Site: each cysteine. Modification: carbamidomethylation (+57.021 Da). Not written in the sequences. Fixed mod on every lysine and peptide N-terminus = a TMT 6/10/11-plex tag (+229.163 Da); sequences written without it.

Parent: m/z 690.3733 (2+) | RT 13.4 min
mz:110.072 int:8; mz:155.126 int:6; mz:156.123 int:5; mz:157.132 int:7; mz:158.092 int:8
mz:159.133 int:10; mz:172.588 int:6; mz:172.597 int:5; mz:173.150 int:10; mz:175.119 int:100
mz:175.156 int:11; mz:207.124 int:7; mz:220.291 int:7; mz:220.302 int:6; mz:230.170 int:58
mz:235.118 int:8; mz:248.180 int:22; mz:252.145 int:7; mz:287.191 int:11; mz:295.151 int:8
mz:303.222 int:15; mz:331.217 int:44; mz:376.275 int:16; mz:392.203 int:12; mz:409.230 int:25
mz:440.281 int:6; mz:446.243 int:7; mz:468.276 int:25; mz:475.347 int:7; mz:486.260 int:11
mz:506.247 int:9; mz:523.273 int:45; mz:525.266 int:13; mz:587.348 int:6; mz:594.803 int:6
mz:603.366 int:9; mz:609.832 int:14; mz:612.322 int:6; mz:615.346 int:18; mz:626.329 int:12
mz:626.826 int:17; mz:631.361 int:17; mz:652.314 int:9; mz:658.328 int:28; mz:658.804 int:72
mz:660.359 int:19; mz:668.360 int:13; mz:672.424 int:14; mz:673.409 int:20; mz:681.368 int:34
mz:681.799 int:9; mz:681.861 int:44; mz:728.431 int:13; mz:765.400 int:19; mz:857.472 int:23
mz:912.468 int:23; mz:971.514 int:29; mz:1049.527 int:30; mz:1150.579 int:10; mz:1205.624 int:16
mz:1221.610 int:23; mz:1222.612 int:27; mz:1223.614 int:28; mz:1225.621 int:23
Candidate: THFLENPHR
Certainty: almost certain
Calculated monoisotopic mass: 1378.7309 Da; Precursor mass error: +0.9 ppm; Bond coverage: 7 of 8; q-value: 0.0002; Neutral mass: 1378.732 Da; Order taken from the database: P7-H8
Matched peaks: 175.119 [y1], 230.170 [cleaved tag], 523.273 [y4], 331.217 [b1], 681.861 [p-NH3^2], 681.368 [p-H2O^2], 1049.527 [y8], 971.514 [b6], 468.276 [b2], 409.230 [y3], 912.468 [y7], 857.472 [b5], 765.400 [y6], 615.346 [b3], 1205.624 [b8], 303.222 [a1], 525.266 [y8^2], 728.431 [b4], 392.203 [y3-NH3], 486.260 [b6^2], 652.314 [y5], 506.247 [y4-NH3], 110.072 [imm(H)], 235.118 [int PH], 158.092 [y1-NH3], 295.151 [y2-NH3], 207.124 [int PH-CO], 594.803 [b8-NH3^2], 587.348 [a3], 440.281 [a2]

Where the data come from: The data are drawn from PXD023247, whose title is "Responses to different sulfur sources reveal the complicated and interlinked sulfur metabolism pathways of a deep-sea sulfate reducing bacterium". The analysed material came from Oceanidesulfovibrio marinus. The sample: run type: fraction series; strain: CS1; material: cells. enzyme=trypsin. The peptide ions were fragmented by HCD; the mass spectrometer was Q Exactive Plus.